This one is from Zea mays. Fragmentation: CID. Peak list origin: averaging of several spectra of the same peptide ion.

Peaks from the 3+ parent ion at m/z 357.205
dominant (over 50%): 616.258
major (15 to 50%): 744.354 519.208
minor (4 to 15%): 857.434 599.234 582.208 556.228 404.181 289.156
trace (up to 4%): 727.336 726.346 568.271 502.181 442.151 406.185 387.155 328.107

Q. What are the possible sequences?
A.
1. VLLKPDDNR - very high, 99%

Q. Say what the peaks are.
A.
616.258: y_5
744.354: y_6
519.208: y_4
404.181: y_3
599.234: y_5-NH3
289.156: y_2
857.434: y_7
442.151: internal PDDN
328.107: internal PDD
502.181: y_4-NH3
387.155: y_3-NH3
727.336: y_6-NH3
726.346: y_6-H2O

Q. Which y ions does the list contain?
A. y2, y3, y4, y5, y6 and y7.